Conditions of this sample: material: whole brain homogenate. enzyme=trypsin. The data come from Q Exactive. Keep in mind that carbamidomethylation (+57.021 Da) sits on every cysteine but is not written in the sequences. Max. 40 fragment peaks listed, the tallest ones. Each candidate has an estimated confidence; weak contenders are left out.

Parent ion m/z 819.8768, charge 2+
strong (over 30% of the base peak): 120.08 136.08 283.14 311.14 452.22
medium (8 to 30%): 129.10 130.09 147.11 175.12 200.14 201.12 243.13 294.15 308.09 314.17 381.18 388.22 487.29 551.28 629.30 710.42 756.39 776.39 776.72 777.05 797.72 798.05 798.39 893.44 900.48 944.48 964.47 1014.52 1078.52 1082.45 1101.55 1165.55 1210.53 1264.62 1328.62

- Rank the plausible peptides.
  {"YFYSNADQVVASM[+15.9949]K": 0.99}

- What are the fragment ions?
  a2 at 283.14; imm(Y) at 136.08; b2 at 311.14; imm(F) at 120.08; y4 at 452.22; y1-H2O at 129.10; y11-CH4SO at 1101.55; y5 at 551.28; y11 at 1165.55; y1 at 147.11; y3 at 381.18; y12-CH4SO at 1264.62; y8 at 893.44; y12 at 1328.62; y4-CH4SO at 388.22; y1-NH3 at 130.09; y2 at 294.15; y5-CH4SO at 487.29; y9 at 964.47; y10-CH4SO at 1014.52; y9-CH4SO at 900.48; y10 at 1078.52

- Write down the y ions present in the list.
  y1, y2, y3, y4, y5, y8, y9, y10, y11 and y12.

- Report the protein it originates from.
  Thioredoxin domain-containing protein 12 (txndc12, Q503D8), residues 139 to 152.

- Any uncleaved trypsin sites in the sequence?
  No site was missed.